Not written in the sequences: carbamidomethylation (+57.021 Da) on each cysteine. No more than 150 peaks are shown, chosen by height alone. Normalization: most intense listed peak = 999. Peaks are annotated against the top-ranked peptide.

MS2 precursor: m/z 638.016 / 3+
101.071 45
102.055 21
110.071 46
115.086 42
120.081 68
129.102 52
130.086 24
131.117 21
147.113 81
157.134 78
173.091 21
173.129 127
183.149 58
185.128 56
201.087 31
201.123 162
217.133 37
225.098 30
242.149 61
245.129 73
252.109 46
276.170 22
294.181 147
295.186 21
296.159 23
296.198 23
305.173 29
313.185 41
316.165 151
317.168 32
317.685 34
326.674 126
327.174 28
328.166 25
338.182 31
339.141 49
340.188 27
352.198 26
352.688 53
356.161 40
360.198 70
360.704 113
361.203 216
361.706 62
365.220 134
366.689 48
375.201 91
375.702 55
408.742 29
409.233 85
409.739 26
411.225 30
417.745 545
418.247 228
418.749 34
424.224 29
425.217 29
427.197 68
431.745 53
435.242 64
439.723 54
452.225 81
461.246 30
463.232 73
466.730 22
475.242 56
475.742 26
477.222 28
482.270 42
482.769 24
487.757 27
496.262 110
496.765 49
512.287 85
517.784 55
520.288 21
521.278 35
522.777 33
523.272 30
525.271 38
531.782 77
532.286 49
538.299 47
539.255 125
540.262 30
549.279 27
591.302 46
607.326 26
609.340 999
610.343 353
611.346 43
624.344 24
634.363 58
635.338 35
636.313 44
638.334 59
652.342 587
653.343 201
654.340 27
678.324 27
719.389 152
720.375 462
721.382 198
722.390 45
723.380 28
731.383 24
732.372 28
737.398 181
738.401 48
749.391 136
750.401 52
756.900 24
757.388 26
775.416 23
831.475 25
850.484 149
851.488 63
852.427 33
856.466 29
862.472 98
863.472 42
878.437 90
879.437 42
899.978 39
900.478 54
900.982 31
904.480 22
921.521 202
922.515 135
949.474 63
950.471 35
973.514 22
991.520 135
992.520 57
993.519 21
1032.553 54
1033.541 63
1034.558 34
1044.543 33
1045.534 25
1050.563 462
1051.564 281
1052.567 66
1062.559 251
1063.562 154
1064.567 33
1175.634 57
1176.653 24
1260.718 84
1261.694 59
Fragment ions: 147.113 is y1, 294.181 is y2, 365.220 is y3, 512.287 is y4, 609.340 is y5, 305.173 is y5(2+), 737.398 is y6, 850.484 is y7, 921.521 is y8, 1050.563 is y9, 856.466 is y15(2+), 899.978 is y16(2+), 201.123 is b2, 538.299 is b5, 652.342 is b6, 326.674 is b6(2+), 749.391 is b7, 375.201 is b7(2+), 862.472 is b8, 431.745 is b8(2+), 991.520 is b9, 496.262 is b9(2+), 1062.559 is b10, 531.782 is b10(2+), 1175.634 is b11, 129.102 is y1-H2O, 130.086 is y1-NH3, 276.170 is y2-H2O, 720.375 is y6-NH3, 1032.553 is y9-H2O, 1033.541 is y9-NH3, 296.198 is b3-H2O, 520.288 is b5-H2O, 731.383 is b7-H2O, 732.372 is b7-NH3, 366.689 is b7-NH3(2+), 973.514 is b9-H2O, 1044.543 is b10-H2O, 1045.534 is b10-NH3, 522.777 is b10-H2O(2+), 523.272 is b10-NH3(2+), 173.129 is a2, 624.344 is a6, 1034.558 is a10, 157.134 is AI-CO internal, 173.091 is EA-CO internal, 185.128 is AI internal, 201.087 is EA internal, 217.133 is PF-CO internal, 225.098 is SH internal, 242.149 is IQ internal, 245.129 is PF internal, 252.109 is HN internal, 313.185 is AIQ internal, 316.165 is PFA internal, 338.182 is LSH internal, 339.141 is SHN internal, 340.188 is PIE internal, 411.225 is PIEA internal, 425.217 is SLSH internal, 452.225 is LSHN internal, 463.232 is PFAF internal, 101.071 is imm. Q, 102.055 is imm. E, 110.071 is imm. H, 120.081 is imm. F, 295.186 is y2 isotope, 317.168 is PFA internal isotope, 327.174 is b6(2+) isotope, 375.702 is b7(2+) isotope, 496.765 is b9(2+) isotope, 532.286 is b10(2+) isotope, 610.343 is y5 isotope, 611.346 is y5 2nd isotope, 653.343 is b6 isotope, 654.340 is b6 2nd isotope, 721.382 is y6-NH3 isotope, 722.390 is y6-NH3 2nd isotope, 738.401 is y6 isotope, 750.401 is b7 isotope, 851.488 is y7 isotope, 863.472 is b8 isotope, 900.478 is y16(2+) isotope, 900.982 is y16(2+) 2nd isotope, 992.520 is b9 isotope, 993.519 is b9 2nd isotope, 1051.564 is y9 isotope, 1052.567 is y9 2nd isotope, 1063.562 is b10 isotope, 1064.567 is b10 2nd isotope
Sequence: LSLSHNPIEAIQPFAFK (confident)
Mods: none | Chemical formula: C90H138N22O24 | Precursor neutral mass: 1911.026 Da

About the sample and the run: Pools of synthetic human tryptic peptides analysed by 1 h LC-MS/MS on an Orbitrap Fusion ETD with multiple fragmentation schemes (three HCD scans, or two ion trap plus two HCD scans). Sample conditions: run type: standard. Precursor fragmentation: HCD. These are synthetic peptides, not a digest.